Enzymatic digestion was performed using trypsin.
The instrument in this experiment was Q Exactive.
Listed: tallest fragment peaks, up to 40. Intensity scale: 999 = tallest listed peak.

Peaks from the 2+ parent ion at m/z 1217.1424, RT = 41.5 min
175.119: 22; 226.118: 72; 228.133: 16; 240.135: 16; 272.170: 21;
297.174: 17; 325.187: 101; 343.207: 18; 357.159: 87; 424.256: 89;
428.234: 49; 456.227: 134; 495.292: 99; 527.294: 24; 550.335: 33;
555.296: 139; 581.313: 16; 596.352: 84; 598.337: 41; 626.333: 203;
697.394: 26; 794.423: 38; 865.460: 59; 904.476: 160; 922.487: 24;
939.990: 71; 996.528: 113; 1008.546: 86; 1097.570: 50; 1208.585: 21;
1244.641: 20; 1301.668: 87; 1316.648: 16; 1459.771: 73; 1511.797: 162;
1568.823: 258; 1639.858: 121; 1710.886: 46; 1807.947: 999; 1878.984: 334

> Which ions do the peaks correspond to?
y1+ = 175.119; int. PQ = 226.118; int. QV = 228.133; int. APA = 240.135; y2+ = 272.170; int. PQV = 325.187; y3+ = 343.207; b3+ = 357.159; int. PQVV = 424.256; a4+ = 428.234; b4+ = 456.227; int. PQVVA = 495.292; b5+ = 555.296; y6+ = 596.352; a6+ = 598.337; b6+ = 626.333; y7+ = 697.394; b8+ = 794.423; b9+ = 865.460; y19++ = 904.476; b10+ = 922.487; y20++ = 939.990; y10+ = 996.528; y11+ = 1097.570; y12+ = 1244.641; y13+ = 1301.668; y15+ = 1511.797; y16+ = 1568.823; y17+ = 1639.858; y18+ = 1710.886; y19+ = 1807.947; y20+ = 1878.984

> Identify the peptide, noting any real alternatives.
MPQVVAPAAGPIGFTPMATPGVAPR (confidence 99%)

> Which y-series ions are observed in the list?
y1, y2, y3, y6, y7, y10, y11, y12, y13, y15, y16, y17, y18, y19 and y20.